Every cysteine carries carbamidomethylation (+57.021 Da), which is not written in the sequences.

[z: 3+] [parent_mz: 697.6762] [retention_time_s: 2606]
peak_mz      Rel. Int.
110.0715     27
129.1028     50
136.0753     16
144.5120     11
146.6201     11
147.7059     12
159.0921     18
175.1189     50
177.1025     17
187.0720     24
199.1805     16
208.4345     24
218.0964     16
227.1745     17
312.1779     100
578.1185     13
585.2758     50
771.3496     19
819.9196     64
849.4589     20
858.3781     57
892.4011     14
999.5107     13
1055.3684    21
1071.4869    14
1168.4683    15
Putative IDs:
* GEVYKAQIMNVSWSADHR (90%)
Modified residues: none; Calculated monoisotopic mass: 2090.0004 Da; Mass error: +3.1 ppm; Matched intensity: 53%; Bond coverage: 7 of 17; Organism: Homo sapiens; Precursor neutral mass: 2090.007 Da; Residues whose order the peaks leave open: G1-E2, V3-M9, N10-V11, S14-D16
Explained peaks: [(312.18, "y2"), (858.38, "y7"), (585.28, "y5"), (175.12, "y1"), (110.07, "Imm-H"), (187.07, "b2"), (771.35, "y6"), (159.09, "Imm-W"), (136.08, "Imm-Y"), (1071.49, "y9")]

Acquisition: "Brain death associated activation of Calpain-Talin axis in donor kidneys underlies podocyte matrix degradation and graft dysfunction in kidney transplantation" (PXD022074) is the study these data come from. Biological source: Homo sapiens. The study asks whether proteolytic degradation of podocyte cytoskeletal proteins in kidneys donated after brain death relates to post-transplant graft dysfunction. Pooled donor kidney biopsies from suboptimal and good outcome groups were separated by SDS-PAGE, and gel lanes were cut into slices for protein topography and migration analysis (PROTOMAP). Each pool was run in two aliquot lanes. The sample: run type: fraction series; material: kidney cortex biopsy, pooled; fraction: gel slice 13. The peptides come from proteins digested with trypsin. Instrument for these spectra: Q Exactive HF.